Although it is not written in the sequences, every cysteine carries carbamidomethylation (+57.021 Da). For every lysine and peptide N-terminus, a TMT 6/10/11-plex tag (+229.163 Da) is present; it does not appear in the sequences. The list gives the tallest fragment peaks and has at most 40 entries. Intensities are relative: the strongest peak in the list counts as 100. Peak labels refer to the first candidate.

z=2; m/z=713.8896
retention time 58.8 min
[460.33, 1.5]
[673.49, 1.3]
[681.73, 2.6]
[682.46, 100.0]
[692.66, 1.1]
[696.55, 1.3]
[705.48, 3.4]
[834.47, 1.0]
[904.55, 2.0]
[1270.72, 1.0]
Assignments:
* 904.55 = b6
* 460.33 = b2
Peptide call: TEMEIAM[Oxidation]K - moderate, 65% / TEM[Oxidation]EIAMK - very weak, 25%
Localization is not certain.
Taxon: Homo sapiens

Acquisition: Sample origin: Homo sapiens. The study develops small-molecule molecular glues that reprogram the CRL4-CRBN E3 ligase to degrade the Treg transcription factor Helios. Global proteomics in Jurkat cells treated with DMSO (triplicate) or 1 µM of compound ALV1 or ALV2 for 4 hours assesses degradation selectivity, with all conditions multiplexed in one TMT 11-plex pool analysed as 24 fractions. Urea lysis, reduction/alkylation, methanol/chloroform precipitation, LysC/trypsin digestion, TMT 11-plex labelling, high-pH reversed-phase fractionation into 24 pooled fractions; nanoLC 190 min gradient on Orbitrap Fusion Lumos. Sample conditions: run type: fraction series; strain: Jurkat; material: cells; health: T-cell acute lymphoblastic leukemia cell line; time: 4 hours; tmt channels: vehicle (DMSO) x3, ALV1 1 µM, ALV2 1 µM; fraction: 14. The enzyme used for digestion was trypsin. The fragmentation method was CID, and the measurements were made on Orbitrap Fusion Lumos. The fragment scans are low resolution (about ±0.5 m/z).